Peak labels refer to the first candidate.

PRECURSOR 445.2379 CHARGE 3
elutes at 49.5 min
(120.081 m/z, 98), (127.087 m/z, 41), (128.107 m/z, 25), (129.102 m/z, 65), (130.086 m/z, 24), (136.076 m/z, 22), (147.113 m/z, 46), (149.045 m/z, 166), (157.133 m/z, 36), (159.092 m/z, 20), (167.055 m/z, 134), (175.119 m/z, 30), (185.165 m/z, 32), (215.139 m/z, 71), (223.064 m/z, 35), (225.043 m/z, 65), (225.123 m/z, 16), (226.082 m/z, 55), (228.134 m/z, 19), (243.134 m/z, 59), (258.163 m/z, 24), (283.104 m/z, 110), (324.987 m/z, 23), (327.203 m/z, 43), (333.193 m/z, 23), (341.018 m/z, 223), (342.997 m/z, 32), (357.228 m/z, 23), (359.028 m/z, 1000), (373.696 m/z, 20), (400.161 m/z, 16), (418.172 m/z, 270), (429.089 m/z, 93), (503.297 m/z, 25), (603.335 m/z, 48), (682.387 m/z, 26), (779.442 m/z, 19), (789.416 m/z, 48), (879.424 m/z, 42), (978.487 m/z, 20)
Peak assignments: 147.11 is y1 +K, 879.42 is y7, 978.49 is y8 +V, 243.13 is b2 +IE, 129.10 is y1-H2O, 130.09 is y1-NH3, 373.70 is y6-H2O^2, 225.12 is b2-H2O, 215.14 is a2, 159.09 is immonium W
Candidate: IELVDW(+15.99)EGTKK
How sure: unlikely, 35%
Measured neutral mass: 1332.692 Da

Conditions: organism=Dicentrarchus labrax. Conditions of this sample: material: blood serum. Protease used: trypsin. Instrument = Orbitrap Exploris 480.